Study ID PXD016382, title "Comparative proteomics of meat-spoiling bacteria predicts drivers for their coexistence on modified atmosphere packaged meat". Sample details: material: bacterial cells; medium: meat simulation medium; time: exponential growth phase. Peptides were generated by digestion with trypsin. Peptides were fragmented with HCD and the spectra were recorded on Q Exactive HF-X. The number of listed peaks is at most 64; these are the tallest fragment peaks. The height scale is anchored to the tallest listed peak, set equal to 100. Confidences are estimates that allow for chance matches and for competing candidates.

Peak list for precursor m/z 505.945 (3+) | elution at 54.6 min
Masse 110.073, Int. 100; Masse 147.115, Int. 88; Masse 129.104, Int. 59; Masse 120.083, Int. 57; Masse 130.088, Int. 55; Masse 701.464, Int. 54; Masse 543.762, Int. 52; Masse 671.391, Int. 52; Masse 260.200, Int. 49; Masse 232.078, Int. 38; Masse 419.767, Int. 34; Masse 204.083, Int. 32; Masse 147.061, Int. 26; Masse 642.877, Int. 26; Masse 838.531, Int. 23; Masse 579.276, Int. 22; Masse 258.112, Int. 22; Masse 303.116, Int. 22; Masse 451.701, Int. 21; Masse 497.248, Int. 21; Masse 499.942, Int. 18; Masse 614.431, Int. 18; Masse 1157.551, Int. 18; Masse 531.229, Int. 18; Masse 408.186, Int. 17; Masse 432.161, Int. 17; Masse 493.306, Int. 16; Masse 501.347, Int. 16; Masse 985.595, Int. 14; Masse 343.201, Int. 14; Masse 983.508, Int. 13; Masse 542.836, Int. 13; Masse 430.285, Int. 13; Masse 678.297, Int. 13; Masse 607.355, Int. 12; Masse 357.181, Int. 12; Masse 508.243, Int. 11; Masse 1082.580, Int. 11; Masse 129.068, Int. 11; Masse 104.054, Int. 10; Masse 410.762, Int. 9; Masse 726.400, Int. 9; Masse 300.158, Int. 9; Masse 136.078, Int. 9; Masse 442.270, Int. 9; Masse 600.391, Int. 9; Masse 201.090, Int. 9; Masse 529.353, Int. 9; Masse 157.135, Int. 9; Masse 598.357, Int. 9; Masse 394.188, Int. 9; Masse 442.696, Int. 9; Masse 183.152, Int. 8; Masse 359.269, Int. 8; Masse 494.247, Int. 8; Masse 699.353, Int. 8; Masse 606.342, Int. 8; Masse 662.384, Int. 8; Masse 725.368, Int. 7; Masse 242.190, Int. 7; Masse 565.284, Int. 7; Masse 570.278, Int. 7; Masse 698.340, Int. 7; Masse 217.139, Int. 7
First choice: (+43.01)-MGAEVFHSLAAVLK (more likely than not, 75%)
Explained peaks:
104.054  imm(M)
110.073  imm(H)
120.083  imm(F)
129.068  internal GA
129.104  y1-H2O
130.088  y1-NH3
147.061  a1
147.115  y1
201.090  internal AE
204.083  a2
232.078  b2
242.190  y2-H2O
258.112  internal GAE
260.200  y2
300.158  internal AEV
303.116  b3
343.201  internal SLAA
357.181  internal GAEV
359.269  y3
408.186  b7++
410.762  y8-H2O++
419.767  y8++
432.161  b4
442.696  b8-H2O++
451.701  b8++
493.306  y9++
499.942  precursor-H2O+++
501.347  y5
508.243  b9++
531.229  b5
542.836  y10++
543.762  b10++
570.278  b11-H2O++
579.276  b11++
598.357  y11-H2O++
607.355  y11++
614.431  y6
642.877  y12++
662.384  y13-H2O++
671.391  y13++
678.297  b6
701.464  y7
838.531  y8
985.595  y9
1157.551  b11